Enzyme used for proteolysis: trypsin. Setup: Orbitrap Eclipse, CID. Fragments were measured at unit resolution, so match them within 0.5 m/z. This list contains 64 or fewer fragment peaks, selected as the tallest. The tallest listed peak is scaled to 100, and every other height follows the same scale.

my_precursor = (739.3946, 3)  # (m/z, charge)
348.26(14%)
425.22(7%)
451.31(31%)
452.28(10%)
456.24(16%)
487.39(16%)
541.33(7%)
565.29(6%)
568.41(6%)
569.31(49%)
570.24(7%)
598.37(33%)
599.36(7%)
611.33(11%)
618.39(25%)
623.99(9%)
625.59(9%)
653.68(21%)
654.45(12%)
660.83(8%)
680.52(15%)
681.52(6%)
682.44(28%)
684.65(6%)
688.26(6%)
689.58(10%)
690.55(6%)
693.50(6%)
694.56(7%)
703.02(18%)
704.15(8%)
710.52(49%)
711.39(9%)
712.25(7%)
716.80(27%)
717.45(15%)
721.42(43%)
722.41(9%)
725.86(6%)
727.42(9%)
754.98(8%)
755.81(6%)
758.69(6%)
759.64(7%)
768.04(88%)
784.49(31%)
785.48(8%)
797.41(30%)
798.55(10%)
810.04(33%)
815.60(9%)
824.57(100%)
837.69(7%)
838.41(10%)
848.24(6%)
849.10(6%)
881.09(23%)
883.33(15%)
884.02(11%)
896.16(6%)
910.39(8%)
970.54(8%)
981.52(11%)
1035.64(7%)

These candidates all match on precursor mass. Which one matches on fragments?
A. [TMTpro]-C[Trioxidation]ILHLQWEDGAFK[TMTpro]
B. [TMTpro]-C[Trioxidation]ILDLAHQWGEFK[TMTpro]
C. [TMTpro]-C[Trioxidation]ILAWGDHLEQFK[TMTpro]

The peptide is [TMTpro]-C[Trioxidation]ILDLAHQWGEFK[TMTpro] (B). Matched ions (b and y): 13 for A, 21 for B and 11 for C.

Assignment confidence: good
What each peak is: y1 at 451.31; y1 M+1 at 452.28; b1 at 456.24; b2 at 569.31; b2 M+1 at 570.24; y2 at 598.37; y2 M+1 at 599.36; y7^2 at 618.39; b8^2 at 623.99; b3 at 682.44; y9^2 at 710.52; b9^2 at 716.80; y3 at 727.42; y10^2 at 768.04; y4 at 784.49; y4 M+1 at 785.48; b4 at 797.41; b4 M+1 at 798.55; b11^2 at 810.04; y11-H2O^2 at 815.60; y11^2 at 824.57; y12^2 at 881.09; b12^2 at 883.33; b5 at 910.39; y5 at 970.54; b6 at 981.52